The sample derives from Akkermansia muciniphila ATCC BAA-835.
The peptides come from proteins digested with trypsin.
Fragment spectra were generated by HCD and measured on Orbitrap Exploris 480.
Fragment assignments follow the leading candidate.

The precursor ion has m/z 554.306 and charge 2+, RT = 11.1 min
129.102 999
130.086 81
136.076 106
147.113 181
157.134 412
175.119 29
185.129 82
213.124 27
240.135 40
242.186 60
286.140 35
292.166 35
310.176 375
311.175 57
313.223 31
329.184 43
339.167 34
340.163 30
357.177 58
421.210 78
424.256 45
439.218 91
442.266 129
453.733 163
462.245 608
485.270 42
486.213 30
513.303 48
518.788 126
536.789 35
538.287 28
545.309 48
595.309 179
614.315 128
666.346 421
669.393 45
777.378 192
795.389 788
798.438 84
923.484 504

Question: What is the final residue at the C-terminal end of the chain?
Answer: K (lysine).

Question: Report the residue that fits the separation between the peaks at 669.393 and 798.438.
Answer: The gap amounts to 129.045; the matching residue is glutamate (E) at residue mass 129.043.

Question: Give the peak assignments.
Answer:
147.113 → y1
310.176 → y2
439.218 → y3
538.287 → y4
595.309 → y5
666.346 → y6
795.389 → y7
923.484 → y8
462.245 → y8^2
518.788 → y9^2
185.129 → b2
313.223 → b3
442.266 → b4
513.303 → b5
669.393 → b7
798.438 → b8
129.102 → y1-H2O
130.086 → y1-NH3
292.166 → y2-H2O
421.210 → y3-H2O
777.378 → y7-H2O
453.733 → y8-NH3^2
424.256 → b4-H2O
157.134 → a2
242.186 → int LK
286.140 → int GVE
329.184 → int KEA
357.177 → int EAGV
136.076 → Imm-Y

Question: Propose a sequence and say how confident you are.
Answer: ALKEAGVEYK
Estimated probability: 0.99

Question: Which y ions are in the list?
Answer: y1, y2, y3, y4, y5, y6, y7, y8 and y9.

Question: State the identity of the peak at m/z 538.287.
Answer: The ion y4 accounts for m/z 538.287: the last 4 residues (VEYK), charge 1+.

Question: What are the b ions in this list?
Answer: b2, b3, b4, b5, b7 and b8.